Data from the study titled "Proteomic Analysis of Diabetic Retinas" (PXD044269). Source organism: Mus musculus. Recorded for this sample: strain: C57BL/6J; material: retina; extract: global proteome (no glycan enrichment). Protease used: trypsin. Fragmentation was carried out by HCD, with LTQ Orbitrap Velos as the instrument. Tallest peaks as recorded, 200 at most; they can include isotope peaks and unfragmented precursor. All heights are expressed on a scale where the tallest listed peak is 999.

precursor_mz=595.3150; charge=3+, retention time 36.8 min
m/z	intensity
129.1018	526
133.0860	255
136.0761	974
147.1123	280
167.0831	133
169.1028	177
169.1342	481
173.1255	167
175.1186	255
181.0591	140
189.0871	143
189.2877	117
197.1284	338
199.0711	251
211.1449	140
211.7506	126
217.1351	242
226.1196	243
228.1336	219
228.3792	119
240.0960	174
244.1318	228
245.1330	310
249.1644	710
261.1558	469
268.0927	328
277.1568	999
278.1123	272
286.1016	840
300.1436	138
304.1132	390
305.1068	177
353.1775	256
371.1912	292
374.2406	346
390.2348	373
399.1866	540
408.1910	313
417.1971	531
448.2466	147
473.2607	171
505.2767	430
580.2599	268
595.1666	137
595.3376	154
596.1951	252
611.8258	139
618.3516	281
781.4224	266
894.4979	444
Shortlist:
* [Acetyl]-SSSIYNPVIYIMLNK (prob. 90%)
Modified residues: acetylation on the N-terminus
Elemental formula: C82H130N18O24S
Monoisotopic mass: 1782.9226 Da
Precursor error: +0.3 ppm
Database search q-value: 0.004
Protein: Rhodopsin (Rho, P15409)
Position in protein: 297-311
Measured neutral mass: 1782.923 Da
Residues whose order the peaks leave open: S1-S3, N6-V8, Y10-I11
Fragment ions: imm. Y 136.0761, b3-H2O 286.1016, b4-H2O 399.1866, b4 417.1971, y1-H2O 129.1018, int(PV-CO) 169.1342, y2 261.1558, y7 894.4979, y4 505.2767, b3 304.1132, int(IYI) 390.2348, y3 374.2406, int(PV) 197.1284, int(YIM) 408.1910, int(IM) 245.1330, y1 147.1123, int(YN) 278.1123, b5 580.2599, y6 781.4224, b2-H2O 199.0711, int(IM-CO) 217.1351, y2-NH3 244.1318, int(LN) 228.1336, a2 189.0871